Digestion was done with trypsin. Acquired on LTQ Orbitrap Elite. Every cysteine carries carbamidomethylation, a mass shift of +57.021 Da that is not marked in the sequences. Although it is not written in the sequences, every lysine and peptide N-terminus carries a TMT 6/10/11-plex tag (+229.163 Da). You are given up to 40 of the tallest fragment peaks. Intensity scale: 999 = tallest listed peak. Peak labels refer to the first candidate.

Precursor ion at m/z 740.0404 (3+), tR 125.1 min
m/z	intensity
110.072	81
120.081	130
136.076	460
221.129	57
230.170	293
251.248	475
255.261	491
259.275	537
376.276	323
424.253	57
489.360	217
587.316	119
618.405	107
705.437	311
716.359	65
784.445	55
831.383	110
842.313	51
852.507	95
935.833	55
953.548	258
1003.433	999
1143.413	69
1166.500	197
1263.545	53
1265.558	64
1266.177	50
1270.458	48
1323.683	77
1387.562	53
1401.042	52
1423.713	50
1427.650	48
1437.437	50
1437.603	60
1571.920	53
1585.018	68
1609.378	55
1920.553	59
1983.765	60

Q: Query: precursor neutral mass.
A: 2217.099 Da, from (m/z − 1.00728) × 3.

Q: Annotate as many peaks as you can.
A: 110.072 [H immonium]; 120.081 [F immonium]; 136.076 [Y immonium]; 230.170 [intact tag]; 376.276 [y1]; 424.253 [b2]; 489.360 [y2]; 587.316 [b3]; 618.405 [y3]; 705.437 [y4]; 716.359 [b4]; 831.383 [b5]; 852.507 [y5]; 953.548 [y6]; 1003.433 [b7]; 1166.500 [b8]; 1265.558 [b9]

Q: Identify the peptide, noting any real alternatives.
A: HGYEDGDYVTFSEIK - confident, 99%

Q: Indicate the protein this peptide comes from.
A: E1 ubiquitin-activating enzyme (MGAL_10B049942, A0A8B6GA17), residues 230 to 244.

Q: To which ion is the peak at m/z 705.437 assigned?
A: The signal at m/z 705.437 is annotated y4: the last 4 residues (SEIK), charge 1+.